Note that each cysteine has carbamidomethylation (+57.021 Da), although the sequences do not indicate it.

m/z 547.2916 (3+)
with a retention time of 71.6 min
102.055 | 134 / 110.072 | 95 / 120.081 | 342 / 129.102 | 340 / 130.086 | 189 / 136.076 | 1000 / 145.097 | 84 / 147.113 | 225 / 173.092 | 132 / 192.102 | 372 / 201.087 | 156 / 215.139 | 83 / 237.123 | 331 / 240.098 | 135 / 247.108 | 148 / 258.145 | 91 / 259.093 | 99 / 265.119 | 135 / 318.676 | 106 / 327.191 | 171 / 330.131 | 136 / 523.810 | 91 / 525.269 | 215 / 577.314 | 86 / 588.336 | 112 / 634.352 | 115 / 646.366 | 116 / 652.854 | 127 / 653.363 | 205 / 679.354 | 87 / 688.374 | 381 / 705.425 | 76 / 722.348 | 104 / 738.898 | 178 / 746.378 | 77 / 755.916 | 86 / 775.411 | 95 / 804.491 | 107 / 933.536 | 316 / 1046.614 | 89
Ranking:
1) YTAEEIEVLRTTSK | high
Theoretical neutral mass: 1638.8465 Da
Precursor error: +4.0 ppm
Cleavages seen: 9 of 13
Precursor neutral mass: 1638.853 Da
Marked peaks: 136.08 [Imm-Y], 688.37 [y12++], 129.10 [y1-H2O+], 237.12 [a2+], 933.54 [y8+], 147.11 [y1+], 130.09 [y1-NH3+], 738.90 [y13++], 201.09 [internal AE], 247.11 [b2-H2O+], 330.13 [internal AEE], 265.12 [b2+], 102.06 [Imm-E], 173.09 [internal TA], 652.85 [y11++], 588.34 [y10++], 804.49 [y7+], 259.09 [internal EE], 523.81 [y9++], 1046.61 [y9+], 145.10 [internal TA-CO], 705.43 [y6+]

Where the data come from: The sample was taken from Homo sapiens. Sample details: method: Q Exactive, LC-MS/MS. The proteins were cleaved with trypsin. Tandem mass spectra were obtained by HCD.